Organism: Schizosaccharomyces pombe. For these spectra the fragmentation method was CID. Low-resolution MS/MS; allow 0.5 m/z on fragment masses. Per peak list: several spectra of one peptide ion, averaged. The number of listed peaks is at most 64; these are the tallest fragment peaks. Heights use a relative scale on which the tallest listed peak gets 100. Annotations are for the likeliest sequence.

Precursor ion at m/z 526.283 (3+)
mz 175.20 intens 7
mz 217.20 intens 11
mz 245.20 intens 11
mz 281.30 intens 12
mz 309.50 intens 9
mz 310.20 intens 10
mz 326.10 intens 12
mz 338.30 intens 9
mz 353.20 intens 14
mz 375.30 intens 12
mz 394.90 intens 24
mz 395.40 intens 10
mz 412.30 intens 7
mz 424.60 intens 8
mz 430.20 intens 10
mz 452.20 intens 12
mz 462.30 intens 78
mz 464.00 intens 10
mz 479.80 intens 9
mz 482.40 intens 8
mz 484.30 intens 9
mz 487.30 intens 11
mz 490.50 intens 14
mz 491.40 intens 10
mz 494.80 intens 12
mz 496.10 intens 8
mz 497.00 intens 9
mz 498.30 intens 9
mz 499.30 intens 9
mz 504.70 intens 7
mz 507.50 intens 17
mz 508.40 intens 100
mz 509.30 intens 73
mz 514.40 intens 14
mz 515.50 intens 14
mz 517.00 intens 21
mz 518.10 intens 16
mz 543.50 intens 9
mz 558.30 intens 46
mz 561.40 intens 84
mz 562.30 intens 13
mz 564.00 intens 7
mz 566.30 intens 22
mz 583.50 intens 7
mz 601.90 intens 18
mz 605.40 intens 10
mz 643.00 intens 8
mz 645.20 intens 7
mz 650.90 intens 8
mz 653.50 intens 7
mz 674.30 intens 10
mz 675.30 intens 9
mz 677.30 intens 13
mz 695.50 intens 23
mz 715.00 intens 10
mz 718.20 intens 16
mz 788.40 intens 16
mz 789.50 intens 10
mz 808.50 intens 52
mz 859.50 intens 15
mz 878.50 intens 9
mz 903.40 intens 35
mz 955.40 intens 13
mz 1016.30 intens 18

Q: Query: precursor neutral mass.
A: 1575.827 Da, i.e. (m/z − 1.00728) × 3.

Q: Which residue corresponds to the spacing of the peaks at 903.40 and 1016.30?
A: They sit 112.90 apart, and that matches leucine or isoleucine (L/I) (residue mass 113.08).

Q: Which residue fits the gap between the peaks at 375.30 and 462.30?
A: The difference is 87.00, which corresponds to serine (S), residue mass 87.03.

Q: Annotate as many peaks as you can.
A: 175.20 -> y1 +R, 375.30 -> y3 +SL, 462.30 -> y4 +S, 561.40 -> y5 +V, 281.30 -> y5^2, 674.30 -> y6 +I, 788.40 -> y7 +N, 394.90 -> y7^2, 859.50 -> y8 +A, 430.20 -> y8^2, 650.90 -> y12^2, 605.40 -> b5, 718.20 -> b6 +I, 903.40 -> b8 +AN, 452.20 -> b8^2, 1016.30 -> b9 +I, 508.40 -> b9^2, 558.30 -> b10^2 +V, 645.20 -> b12^2 +SS, 562.30 -> y5 M+1

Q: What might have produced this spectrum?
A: FEVDNIANIVSSLR
Chance of being right: 0.99

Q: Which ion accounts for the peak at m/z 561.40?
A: The peak at m/z 561.40 belongs to y5, i.e. the last 5 residues (VSSLR), charge 1+.

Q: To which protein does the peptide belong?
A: Tyrosine-protein phosphatase 3 (pyp3, P32587), residues 256 to 269.